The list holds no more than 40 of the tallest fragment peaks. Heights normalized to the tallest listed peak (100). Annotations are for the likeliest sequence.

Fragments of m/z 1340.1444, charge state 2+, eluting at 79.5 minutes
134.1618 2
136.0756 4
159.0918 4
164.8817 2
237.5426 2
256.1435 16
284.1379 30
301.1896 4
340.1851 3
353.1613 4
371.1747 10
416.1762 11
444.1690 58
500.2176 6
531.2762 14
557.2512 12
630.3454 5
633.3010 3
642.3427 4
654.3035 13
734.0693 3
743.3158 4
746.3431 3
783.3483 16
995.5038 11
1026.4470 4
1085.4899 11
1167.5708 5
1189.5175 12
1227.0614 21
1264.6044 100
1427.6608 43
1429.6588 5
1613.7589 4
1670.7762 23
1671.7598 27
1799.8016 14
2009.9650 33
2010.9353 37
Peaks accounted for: 301.1896 y3 +GPK; 531.2762 y5 +TE; 630.3454 y6 +V; 995.5038 y9 +TTY; 1167.5708 y11 +GD; 1264.6044 y12 +P; 1427.6608 y13 +Y; 1613.7589 y14 +W; 1670.7762 y15 +G; 1799.8016 y16 +E; 2009.9650 y18 +PI; 1085.4899 y19++ +C(+57.02); 1227.0614 y21++ +PW; 256.1435 int(PW-CO); 284.1379 int(PW); 340.1851 int(PIE); 371.1747 int(C(+57.02)PI); 444.1690 int(PWC(+57.02)); 500.2176 int(C(+57.02)PIE); 557.2512 int(LPWC(+57.02)); 654.3035 int(PWC(+57.02)PI); 783.3483 int(PWC(+57.02)PIE); 136.0756 Y immonium; 159.0918 W immonium
Assignment: ILPWC(+57.02)PIEGWYPGDTTYVTEGPK
Conf.: confident
Modified residues: carbamidomethylation on C5; Elemental formula: C126H179N27O36S; Theoretical neutral mass: 2678.2727 Da; Cleavages seen: 13 of 22; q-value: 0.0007; Neutral mass: 2678.274 Da; Order taken from the database: P3-W4, P6-I7, G13-D14, T15-Y17, T19-E20, G21-K23

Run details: Protease for the digest: trypsin. Fragmentation by HCD; spectra measured on Q Exactive.